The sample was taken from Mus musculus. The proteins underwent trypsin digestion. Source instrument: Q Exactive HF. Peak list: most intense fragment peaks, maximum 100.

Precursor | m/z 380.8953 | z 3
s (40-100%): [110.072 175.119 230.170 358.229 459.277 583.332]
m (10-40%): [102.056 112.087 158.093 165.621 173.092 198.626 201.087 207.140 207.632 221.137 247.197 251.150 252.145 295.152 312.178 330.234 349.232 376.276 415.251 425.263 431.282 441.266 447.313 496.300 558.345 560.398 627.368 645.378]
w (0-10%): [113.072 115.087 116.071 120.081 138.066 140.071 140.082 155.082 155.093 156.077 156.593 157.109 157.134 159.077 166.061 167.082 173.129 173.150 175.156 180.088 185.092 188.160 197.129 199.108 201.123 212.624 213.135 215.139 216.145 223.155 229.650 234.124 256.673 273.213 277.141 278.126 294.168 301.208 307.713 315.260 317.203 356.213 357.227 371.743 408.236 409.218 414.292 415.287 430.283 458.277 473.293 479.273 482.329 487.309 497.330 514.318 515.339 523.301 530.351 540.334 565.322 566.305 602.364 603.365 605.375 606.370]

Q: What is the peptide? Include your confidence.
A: (tmt)-QTVSALHR (very high)

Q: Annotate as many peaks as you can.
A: imm. H = 110.07, imm. R-NH3 = 112.09, y2 2+ = 156.59, y1-H2O = 157.11, y1-NH3 = 158.09, int. SA = 159.08, int. TV-CO = 173.13, y1 = 175.12, int. TV = 201.12, y3 2+ = 213.14, int. LH-CO = 223.16, intact tag = 230.17, int. LH = 251.15, y2-H2O = 294.17, y2-NH3 = 295.15, y2 = 312.18, a1 = 330.23, b1 = 358.23, y3-NH3 = 408.24, int. SALH = 409.22, y3 = 425.26, a2 = 431.28, b2-H2O = 441.27, b2 = 459.28, y4-NH3 = 479.27, y4 = 496.30, a3 = 530.35, b3-H2O = 540.33, b3 = 558.35, y5-H2O = 565.32, y5-NH3 = 566.31, y5 = 583.33, b4-H2O = 627.37, b4 = 645.38

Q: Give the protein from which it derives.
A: Myosin-6 (Myh6, Q02566), residues 647 to 654 (other genes whose proteins hold it: 1).

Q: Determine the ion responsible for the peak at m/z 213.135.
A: The peak at m/z 213.135 belongs to y3 2+, i.e. the last 3 residues (LHR), charge 2+.

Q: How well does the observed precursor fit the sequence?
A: Error +2.3 ppm vs. calculated m/z 380.8944.

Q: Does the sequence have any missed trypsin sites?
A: It has none.